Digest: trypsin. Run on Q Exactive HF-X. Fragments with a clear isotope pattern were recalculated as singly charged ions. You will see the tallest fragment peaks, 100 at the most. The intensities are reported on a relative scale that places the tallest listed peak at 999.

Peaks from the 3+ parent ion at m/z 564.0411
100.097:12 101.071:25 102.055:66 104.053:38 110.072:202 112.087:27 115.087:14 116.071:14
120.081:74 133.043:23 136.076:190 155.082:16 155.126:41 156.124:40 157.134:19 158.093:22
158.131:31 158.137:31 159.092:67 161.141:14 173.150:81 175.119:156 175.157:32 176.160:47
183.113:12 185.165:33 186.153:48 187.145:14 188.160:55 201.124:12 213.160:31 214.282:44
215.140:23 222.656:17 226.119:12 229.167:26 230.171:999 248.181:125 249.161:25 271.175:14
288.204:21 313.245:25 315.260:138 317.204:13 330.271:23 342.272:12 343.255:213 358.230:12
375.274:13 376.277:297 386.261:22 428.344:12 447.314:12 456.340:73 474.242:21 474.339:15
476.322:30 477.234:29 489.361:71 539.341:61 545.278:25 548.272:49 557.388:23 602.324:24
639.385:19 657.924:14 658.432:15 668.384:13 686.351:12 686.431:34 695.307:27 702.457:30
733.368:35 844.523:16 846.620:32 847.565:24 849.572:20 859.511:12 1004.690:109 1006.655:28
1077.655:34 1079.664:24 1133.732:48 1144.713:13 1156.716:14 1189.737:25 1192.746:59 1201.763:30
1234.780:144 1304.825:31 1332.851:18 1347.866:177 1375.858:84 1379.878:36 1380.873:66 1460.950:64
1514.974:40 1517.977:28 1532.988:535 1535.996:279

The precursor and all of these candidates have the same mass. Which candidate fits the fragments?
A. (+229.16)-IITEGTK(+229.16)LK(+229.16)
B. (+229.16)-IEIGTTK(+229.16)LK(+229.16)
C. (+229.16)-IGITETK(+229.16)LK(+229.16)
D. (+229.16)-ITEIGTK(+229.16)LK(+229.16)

A.

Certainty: 99%
Fragment assignments:
230.171  intact tag
376.277  y(1)
343.255  b(1)
1347.866  y(8)
1234.780  y(7)
315.260  a(1)
1004.690  y(5)
456.340  b(2)
489.361  y(2)
102.055  immonium E
1133.732  y(6)
686.431  b(4)
846.620  y(3)
1201.763  b(7)
557.388  b(3)
658.432  a(4)
474.339  y(4)²⁺
657.924  b(8)²⁺
428.344  a(2)